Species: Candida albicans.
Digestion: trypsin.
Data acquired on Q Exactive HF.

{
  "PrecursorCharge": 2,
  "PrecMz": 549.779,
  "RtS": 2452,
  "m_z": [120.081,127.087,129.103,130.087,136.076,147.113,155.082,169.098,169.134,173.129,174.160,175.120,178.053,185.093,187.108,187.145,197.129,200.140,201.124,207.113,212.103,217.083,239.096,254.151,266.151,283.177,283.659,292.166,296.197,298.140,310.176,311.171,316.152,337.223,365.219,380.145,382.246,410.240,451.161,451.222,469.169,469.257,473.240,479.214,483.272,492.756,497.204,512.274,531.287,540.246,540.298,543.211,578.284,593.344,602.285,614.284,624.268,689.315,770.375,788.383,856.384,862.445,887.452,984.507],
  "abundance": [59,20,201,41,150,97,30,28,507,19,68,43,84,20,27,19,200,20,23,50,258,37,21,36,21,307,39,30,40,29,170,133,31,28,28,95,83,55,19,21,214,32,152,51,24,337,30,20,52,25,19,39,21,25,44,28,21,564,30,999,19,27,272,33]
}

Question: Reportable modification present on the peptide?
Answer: No, nothing to report.

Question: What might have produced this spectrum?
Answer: GGPVVSEYYK
Certainty: near certain, 99%

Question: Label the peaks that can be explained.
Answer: int(GP-CO) 127.087; y1-H2O 129.103; y1-NH3 130.087; imm Y 136.076; y1 147.113; int(GP) 155.082; int(VS-H2O) 169.098; int(PV-CO) 169.134; int(VS) 187.108; int(PV) 197.129; b3 212.103; int(SE) 217.083; int(GPV) 254.151; a4 283.177; y2-H2O 292.166; int(PVV) 296.197; int(VSE-H2O) 298.140; y2 310.176; b4 311.171; int(VSE) 316.152; int(SEY) 380.145; a5 382.246; b5 410.240; y3 473.240; int(VSEY) 479.214; y8++ 492.756; int(PVVSE) 512.274; int(SEYY) 543.211; y4 602.285; y5 689.315; y6-H2O 770.375; y6 788.383; y7 887.452; y8 984.507